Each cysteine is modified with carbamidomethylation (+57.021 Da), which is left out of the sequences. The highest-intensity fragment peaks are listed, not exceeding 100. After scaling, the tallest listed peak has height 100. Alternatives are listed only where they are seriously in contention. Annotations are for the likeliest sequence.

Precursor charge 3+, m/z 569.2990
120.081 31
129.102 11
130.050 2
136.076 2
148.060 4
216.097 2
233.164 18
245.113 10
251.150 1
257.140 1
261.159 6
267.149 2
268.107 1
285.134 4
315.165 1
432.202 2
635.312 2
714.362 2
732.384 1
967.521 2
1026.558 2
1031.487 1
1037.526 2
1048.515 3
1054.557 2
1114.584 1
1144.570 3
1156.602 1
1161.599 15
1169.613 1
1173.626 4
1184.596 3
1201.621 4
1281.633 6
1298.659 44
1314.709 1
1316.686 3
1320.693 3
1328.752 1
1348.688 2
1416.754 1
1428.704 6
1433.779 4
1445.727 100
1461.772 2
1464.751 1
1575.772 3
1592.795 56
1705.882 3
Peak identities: y1 148.060, y2 245.113, y5 635.312, y8 1048.515, y9 1161.599, y10 1298.659, y11 1445.727, y12 1592.795, b2 261.159, b10 1314.709, b11 1461.772, y1-18 130.050, y8-17 1031.487, y9-17 1144.570, y10-17 1281.633, y11-17 1428.704, y11-18^2 714.362, y12-17 1575.772, a2 233.164, a11 1433.779, precursor 1705.882, HL internal 251.150, FH-28 internal 257.140, FH internal 285.134, FFH internal 432.202, Imm-F 120.081
What it could be:
1) LFFHLQRERSFPE (99%)
Formula: C80H116N22O20
Bonds covered: 9 of 12
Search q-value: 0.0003
Precursor neutral mass: 1704.875 Da
Residues the ladder does not order: Q6-E8, R9-S10

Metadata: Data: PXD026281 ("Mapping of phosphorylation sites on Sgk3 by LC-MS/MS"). The sample derives from Homo sapiens. The study maps phosphorylation sites on recombinant human Sgk3 kinase purified from two expression hosts, insect Sf9 cells and human HEK 293T cells, to check stimulation loop, turn motif and hydrophobic motif phosphorylation. Each purified protein was digested with GluC and analysed by LC-MS/MS. Sample conditions: strain: HEK 293T cells (expression host); material: purified recombinant Sgk3 protein; extract: GluC digest. Digestion of the proteins employed Glu-C. The experiment used Q Exactive as its mass spectrometer. Peaks come from MaxQuant's processed lists, in which most multiply charged fragments are given as 1+.